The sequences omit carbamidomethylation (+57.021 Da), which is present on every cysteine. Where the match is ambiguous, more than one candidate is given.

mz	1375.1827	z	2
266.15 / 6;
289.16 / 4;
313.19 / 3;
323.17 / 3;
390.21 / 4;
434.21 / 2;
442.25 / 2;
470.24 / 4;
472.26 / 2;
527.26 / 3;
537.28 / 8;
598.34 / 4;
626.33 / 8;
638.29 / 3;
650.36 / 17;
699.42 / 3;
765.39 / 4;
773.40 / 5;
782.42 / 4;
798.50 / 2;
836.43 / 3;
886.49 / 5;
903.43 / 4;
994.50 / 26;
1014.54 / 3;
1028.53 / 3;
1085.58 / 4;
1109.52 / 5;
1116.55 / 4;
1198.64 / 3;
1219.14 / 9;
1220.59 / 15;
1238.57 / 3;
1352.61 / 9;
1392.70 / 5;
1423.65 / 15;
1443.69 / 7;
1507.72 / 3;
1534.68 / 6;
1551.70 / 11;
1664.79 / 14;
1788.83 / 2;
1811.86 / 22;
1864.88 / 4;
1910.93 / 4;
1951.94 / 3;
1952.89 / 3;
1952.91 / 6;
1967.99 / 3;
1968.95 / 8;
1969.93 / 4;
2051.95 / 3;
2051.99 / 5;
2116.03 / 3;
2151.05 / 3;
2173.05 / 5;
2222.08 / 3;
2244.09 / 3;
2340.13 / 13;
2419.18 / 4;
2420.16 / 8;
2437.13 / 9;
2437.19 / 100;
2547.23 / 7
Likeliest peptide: LAQPPAGFGVFLQANEDGTADIFTGGR
Match probability: 99%
Lower-ranked matches: -
Intensity explained: 66%
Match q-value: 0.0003
Protein match: AAA ATPase forming ring-shaped complexes (arc, A0ABY3ZAC1)
Location: 91-117
Protein's organism: Streptomyces rimosus
Neutral mass: 2748.351 Da
Identified fragments: 289.16: y3 +GGR | 390.21: y4 +T | 537.28: y5 +F | 650.36: y6 +I | 765.39: y7 +D | 836.43: y8 +A | 994.50: y10 +GT | 1109.52: y11 +D | 1238.57: y12 +E | 1352.61: y13 +N | 1423.65: y14 +A | 1551.70: y15 +Q | 1664.79: y16 +L | 1811.86: y17 +F | 1910.93: y18 +V | 2340.13: y23 | 2437.19: y24 +P | 313.19: b3 +LAQ | 782.42: b8 | 1085.58: b11 +GVF | 1534.68: y15-NH3 | 2419.18: y24-H2O | 2420.16: y24-NH3 | 2547.23: y25-H2O | 266.15: internal-PPA | 323.17: internal-QPP | 470.24: internal-PPAGF | 527.26: internal-PPAGFG

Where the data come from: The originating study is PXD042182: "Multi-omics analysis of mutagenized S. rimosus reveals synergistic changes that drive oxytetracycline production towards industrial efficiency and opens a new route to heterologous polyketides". Derived from Streptomyces rimosus subsp. rimosus. Proteolytic enzyme: trypsin. MS/MS acquired on Q Exactive HF. Fragment m/z values are singly charged equivalents where a charge could be assigned, and as recorded otherwise.